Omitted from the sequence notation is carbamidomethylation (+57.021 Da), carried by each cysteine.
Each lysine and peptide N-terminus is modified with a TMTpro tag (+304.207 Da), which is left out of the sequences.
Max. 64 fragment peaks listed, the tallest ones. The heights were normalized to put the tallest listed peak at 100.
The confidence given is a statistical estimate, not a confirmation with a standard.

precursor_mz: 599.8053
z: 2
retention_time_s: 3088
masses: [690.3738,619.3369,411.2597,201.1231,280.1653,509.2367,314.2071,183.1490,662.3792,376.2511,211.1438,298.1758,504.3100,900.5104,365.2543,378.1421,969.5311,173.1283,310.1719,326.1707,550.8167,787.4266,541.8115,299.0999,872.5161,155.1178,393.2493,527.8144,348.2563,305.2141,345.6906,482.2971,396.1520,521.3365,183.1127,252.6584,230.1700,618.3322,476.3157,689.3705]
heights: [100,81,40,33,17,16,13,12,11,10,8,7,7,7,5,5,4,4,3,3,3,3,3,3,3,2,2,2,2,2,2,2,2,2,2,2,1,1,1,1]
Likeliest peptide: AQDAPLS[+79.9663]L, probability 0.99
Elemental formula: C43[13C]7H85N10[15N]2O19P; Mass error: -0.6 ppm; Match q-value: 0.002; Protein's organism: Homo sapiens
Peaks accounted for:
ion	m/z
internal-PL-CO	183.1490
y2-H3PO4	201.1231
internal-PL	211.1438
y2	299.0999
cleaved tag	305.2141
y3-H3PO4	314.2071
a1	348.2563
b1	376.2511
internal-PLS[+79.9663]	378.1421
y4-H3PO4	411.2597
a2	476.3157
y5-H3PO4	482.2971
b2	504.3100
y4	509.2367
parent-H3PO4(2+)	550.8167
b3	619.3369
a4	662.3792
b4	690.3738
b5	787.4266
a6	872.5161
b6	900.5104
b7-H3PO4	969.5311

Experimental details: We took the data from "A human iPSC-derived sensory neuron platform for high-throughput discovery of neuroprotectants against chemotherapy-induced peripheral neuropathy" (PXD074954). The biological source of the sample is Homo sapiens. Digestion of the proteins employed trypsin. MS instrument: Orbitrap Ascend | fragmentation: HCD.